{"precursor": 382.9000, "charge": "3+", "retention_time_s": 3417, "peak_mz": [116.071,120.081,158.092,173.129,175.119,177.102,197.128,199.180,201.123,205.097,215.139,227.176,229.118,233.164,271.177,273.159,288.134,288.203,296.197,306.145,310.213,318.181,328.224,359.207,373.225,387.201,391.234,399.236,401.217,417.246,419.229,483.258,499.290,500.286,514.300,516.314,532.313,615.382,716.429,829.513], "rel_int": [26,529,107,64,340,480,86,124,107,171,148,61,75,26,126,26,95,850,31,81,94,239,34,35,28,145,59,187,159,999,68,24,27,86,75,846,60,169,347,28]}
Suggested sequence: GFILTVVELR (prob. 0.99)
Backbone bonds with an ion: 8 of 9; From protein: Signal-transducing adaptor protein 2 (STAP2, Q9UGK3); Protein positions: 111-120; Organism: Homo sapiens; Residues whose order the peaks leave open: G1-F2
Fragment assignments:
imm F 120.081
y1-NH3 158.092
int. TV-CO 173.129
y1 175.119
a2 177.102
int. LT-H2O 197.128
int. IL-CO 199.180
int. TV 201.123
b2 205.097
int. LT 215.139
int. IL 227.176
int. VE 229.118
y2-NH3 271.177
y2 288.203
int. ILT-H2O 310.213
b3 318.181
int. ILT 328.224
y3-H2O 399.236
y3 417.246
y4-NH3 499.290
b5-H2O 514.300
y4 516.314
b5 532.313
y5 615.382
y6 716.429
y7 829.513

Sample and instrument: Source species: Homo sapiens. Protein cleavage by trypsin. MS2 fragmentation method: HCD.